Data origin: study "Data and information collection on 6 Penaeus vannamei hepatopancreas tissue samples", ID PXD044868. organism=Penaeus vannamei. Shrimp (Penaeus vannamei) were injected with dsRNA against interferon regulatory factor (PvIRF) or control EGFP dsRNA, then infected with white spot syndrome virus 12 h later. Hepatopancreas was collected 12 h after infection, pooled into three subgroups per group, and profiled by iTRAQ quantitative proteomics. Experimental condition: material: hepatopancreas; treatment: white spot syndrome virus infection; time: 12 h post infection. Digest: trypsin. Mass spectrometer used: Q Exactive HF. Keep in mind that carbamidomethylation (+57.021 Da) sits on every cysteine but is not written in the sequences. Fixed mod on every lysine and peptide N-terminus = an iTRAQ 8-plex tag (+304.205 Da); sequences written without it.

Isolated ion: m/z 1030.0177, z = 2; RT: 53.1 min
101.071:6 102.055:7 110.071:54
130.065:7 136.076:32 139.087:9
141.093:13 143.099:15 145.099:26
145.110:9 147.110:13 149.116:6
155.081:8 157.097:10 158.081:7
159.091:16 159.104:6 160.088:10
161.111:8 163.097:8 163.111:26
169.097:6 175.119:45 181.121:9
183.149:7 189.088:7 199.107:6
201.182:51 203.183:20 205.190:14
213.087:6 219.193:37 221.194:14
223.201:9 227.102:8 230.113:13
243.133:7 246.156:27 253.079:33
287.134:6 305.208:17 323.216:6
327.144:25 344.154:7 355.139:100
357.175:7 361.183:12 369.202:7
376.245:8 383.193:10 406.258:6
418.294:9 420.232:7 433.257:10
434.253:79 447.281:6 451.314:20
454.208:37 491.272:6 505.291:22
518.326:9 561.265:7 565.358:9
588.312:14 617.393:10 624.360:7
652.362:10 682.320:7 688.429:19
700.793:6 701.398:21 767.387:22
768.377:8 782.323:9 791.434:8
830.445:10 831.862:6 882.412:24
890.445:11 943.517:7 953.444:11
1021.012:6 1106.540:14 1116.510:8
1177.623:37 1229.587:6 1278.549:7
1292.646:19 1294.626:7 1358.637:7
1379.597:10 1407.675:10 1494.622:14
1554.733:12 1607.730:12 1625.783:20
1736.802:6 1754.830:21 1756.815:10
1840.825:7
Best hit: EAFN[+0.9840]N[+0.9840]AYLELGGLGER
Probability: 0.99
Monoisotopic mass: 2058.0213 Da | Error: -0.2 ppm | Matched intensity: 32% | Stretches of unproven order: G11-L13, G14-E15
Assigned peaks:
m/z 434.25: b1
m/z 175.12: y1
m/z 1177.62: y11
m/z 136.08: immonium Y
m/z 882.41: b5
m/z 505.29: b2
m/z 767.39: b4
m/z 701.40: y7
m/z 1625.78: y15
m/z 1292.65: y12
m/z 588.31: y6
m/z 1554.73: y14
m/z 361.18: y3
m/z 953.44: b6
m/z 830.45: y8
m/z 652.36: b3
m/z 1407.68: y13
m/z 1116.51: b7
m/z 344.15: y3-NH3
m/z 102.06: immonium E
m/z 1358.64: b9
m/z 624.36: a3
m/z 943.52: y9
m/z 357.18: int. ELGG
m/z 406.26: a1
m/z 1021.01: p-H2O++
m/z 1229.59: b8
m/z 287.13: y2-NH3